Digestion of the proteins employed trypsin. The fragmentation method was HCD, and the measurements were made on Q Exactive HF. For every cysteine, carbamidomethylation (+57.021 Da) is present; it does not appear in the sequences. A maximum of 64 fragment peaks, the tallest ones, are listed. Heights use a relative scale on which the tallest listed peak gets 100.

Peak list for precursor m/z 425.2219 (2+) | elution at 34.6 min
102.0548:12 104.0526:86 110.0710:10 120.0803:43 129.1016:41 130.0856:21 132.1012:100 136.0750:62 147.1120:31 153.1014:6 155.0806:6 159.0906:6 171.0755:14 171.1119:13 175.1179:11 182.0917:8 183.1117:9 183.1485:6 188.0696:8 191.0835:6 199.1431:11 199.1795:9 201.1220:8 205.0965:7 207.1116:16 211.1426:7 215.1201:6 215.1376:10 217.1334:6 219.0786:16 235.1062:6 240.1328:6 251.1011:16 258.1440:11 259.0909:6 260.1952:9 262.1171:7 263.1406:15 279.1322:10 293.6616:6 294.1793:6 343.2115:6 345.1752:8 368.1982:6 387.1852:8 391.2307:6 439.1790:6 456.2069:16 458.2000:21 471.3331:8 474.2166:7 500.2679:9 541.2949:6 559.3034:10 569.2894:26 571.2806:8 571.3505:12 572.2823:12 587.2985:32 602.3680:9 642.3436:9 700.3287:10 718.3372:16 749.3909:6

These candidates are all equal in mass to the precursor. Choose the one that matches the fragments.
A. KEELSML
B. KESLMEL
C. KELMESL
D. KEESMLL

A.

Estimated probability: 95%
Ions assigned: 102.0548 -> immonium E | 104.0526 -> immonium M | 132.1012 -> y1+ | 240.1328 -> b2-H2O+ | 258.1440 -> b2+ | 263.1406 -> y2+ | 387.1852 -> b3+ | 500.2679 -> b4+ | 559.3034 -> a5+ | 569.2894 -> b5-H2O+ | 587.2985 -> b5+ | 700.3287 -> b6-H2O+ | 718.3372 -> b6+